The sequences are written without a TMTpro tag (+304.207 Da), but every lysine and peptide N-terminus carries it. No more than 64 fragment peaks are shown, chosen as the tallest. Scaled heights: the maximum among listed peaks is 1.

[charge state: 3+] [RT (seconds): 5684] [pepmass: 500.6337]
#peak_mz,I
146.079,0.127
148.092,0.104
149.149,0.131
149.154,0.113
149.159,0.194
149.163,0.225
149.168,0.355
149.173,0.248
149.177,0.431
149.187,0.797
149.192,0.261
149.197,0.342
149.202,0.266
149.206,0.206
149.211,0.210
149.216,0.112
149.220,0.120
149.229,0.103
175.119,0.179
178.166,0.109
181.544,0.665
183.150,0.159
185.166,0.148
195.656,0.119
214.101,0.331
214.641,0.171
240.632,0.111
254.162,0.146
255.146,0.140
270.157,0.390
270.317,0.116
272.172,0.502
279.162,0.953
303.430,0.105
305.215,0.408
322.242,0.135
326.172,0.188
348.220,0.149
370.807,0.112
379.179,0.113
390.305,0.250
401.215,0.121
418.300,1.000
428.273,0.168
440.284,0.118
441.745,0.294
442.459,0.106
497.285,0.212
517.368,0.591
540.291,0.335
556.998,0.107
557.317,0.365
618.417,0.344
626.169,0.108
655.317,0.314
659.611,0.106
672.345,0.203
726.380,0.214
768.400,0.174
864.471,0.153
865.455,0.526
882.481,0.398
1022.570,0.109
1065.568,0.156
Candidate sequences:
1. IVTPLDERPR (99%)
PTMs: only the fixed ones; Molecular formula: C60[13C]7H115N17[15N]2O19; Calculated monoisotopic mass: 1498.8792 Da; Mass error: +0.0 ppm; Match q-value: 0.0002; Order taken from the database: P4-L5
What each peak is: 175.119 y1+ | 272.172 y2+ | 428.273 y3+ | 214.641 y3++ | 557.317 y4+ | 279.162 y4++ | 672.345 y5+ | 882.481 y7+ | 441.745 y7++ | 418.300 b1+ | 517.368 b2+ | 618.417 b3+ | 254.162 y2-H2O+ | 255.146 y2-NH3+ | 540.291 y4-NH3+ | 270.157 y4-H2O++ | 655.317 y5-NH3+ | 768.400 y6-NH3+ | 864.471 y7-H2O+ | 865.455 y7-NH3+ | 1065.568 y9-NH3+ | 390.305 a1+ | 326.172 PLD internal | 305.215 tag ion

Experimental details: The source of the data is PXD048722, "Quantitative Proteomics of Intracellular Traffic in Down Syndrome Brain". The biological material was derived from Mus musculus. The digest was prepared with trypsin. Acquisition instrument: Orbitrap Fusion.